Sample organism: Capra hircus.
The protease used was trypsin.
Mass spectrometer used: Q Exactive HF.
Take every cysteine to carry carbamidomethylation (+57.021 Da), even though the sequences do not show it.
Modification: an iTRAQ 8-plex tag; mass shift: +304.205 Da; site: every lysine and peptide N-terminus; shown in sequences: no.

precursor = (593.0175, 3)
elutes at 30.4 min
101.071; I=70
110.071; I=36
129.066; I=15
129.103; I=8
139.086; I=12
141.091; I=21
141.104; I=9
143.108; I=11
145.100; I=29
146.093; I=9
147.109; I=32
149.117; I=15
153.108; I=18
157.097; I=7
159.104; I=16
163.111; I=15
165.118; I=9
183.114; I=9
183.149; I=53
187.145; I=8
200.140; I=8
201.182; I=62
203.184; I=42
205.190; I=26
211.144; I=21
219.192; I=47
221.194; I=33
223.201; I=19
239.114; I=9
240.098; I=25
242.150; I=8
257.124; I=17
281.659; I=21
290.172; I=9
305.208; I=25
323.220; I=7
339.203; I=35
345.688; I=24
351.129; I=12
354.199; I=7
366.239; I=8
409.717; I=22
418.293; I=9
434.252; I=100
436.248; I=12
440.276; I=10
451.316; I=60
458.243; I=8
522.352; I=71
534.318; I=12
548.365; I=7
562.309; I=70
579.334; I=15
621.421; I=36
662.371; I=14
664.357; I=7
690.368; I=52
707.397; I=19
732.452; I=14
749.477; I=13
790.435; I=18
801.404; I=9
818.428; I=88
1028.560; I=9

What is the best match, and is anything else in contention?
1) EQQQPLQVAK, 99%

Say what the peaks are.
451.316 is y1, 522.352 is y2, 621.421 is y3, 749.477 is y4, 434.252 is b1, 562.309 is b2, 690.368 is b3, 818.428 is b4, 1028.560 is b6, 732.452 is y4-NH3, 801.404 is b4-NH3, 534.318 is a2, 662.371 is a3, 790.435 is a4, 339.203 is internal QPL, 101.071 is Q immonium, 305.208 is cleaved tag